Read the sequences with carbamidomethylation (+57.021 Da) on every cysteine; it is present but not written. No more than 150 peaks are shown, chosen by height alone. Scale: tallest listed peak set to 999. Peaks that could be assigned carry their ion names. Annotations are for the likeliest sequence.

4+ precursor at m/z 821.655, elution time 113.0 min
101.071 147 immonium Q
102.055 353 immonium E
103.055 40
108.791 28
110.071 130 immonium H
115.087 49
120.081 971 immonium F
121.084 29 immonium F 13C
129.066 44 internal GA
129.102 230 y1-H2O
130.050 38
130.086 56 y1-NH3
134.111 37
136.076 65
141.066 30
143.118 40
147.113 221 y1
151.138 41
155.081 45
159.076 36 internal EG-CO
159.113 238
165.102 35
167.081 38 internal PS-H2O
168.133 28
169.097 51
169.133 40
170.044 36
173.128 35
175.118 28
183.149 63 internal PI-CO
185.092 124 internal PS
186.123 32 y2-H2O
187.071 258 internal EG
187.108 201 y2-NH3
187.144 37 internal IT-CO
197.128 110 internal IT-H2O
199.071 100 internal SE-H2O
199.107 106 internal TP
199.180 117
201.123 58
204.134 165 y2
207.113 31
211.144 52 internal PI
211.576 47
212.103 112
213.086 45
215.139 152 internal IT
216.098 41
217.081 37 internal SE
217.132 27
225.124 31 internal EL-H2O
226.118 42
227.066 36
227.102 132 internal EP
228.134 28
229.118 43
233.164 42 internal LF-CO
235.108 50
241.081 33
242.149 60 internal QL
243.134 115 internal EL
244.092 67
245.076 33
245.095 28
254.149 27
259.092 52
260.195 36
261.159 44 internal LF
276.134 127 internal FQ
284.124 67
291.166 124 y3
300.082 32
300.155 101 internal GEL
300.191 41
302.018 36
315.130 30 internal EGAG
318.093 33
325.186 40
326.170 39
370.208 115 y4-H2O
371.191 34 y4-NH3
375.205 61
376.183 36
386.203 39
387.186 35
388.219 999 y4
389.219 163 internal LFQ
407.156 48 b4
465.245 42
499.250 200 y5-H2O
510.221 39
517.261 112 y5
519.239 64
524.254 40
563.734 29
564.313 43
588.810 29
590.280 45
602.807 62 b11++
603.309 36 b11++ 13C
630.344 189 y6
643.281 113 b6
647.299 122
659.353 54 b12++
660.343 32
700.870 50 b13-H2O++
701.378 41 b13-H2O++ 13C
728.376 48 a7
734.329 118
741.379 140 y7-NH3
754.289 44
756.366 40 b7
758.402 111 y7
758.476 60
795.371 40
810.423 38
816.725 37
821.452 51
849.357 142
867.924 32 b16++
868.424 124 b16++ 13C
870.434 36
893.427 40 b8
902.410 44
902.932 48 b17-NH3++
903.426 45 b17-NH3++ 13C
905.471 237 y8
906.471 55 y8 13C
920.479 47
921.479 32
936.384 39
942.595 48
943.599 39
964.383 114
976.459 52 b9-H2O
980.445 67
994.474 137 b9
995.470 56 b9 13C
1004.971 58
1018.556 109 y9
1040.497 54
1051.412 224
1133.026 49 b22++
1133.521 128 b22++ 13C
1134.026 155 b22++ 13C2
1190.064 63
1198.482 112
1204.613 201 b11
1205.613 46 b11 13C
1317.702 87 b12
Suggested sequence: DSGFVHIHTPIITSNDSEGAGELFQLEPSGK at M+1 (tentative, 45%) or DSGFVHIHTPIITSN[Deamidated]DSEGAGELFQLEPSGK (tentative, 45%)
A deamidated peptide is hard to tell from a heavier isotope of the unmodified one.
Neutral mass: 3282.591 Da (M+1 peak)

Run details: Organism(s): Homo sapiens. Peptides were produced with trypsin as the protease. Acquired with HCD fragmentation.